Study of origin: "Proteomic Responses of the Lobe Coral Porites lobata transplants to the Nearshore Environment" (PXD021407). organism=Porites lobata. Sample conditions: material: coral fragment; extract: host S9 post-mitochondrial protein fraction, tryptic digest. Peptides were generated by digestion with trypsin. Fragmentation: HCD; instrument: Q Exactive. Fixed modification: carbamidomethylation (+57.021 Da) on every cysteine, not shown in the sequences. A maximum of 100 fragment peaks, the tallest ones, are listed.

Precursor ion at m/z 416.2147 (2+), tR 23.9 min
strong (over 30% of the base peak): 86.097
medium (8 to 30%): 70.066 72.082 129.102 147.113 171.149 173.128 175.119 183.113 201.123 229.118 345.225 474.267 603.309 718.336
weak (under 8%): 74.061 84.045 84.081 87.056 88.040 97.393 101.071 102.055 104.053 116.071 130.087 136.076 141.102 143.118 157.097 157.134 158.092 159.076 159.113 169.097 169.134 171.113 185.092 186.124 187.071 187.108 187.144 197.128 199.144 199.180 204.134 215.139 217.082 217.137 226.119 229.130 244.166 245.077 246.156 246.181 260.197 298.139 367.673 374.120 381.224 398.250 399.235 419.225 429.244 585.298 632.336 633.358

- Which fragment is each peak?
  175.119: y1; 246.156: y2; 345.225: y3; 474.267: y4; 603.309: y5; 718.336: y6; 229.118: b2; 158.092: y1-NH3; 229.130: y2-NH3; 585.298: y5-H2O; 201.123: a2; 143.118: internal VA-CO; 171.113: internal VA; 217.082: internal DE-CO; 245.077: internal DE; 374.120: internal DEE; 72.082: V immonium; 84.045: E-H2O immonium; 86.097: L/I immonium; 88.040: D immonium; 102.055: E immonium

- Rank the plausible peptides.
  1. LDEEVAR: high, 99%

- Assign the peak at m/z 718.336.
  The identity of the m/z 718.336 peak is y6: the last 6 residues (DEEVAR), charge 1+.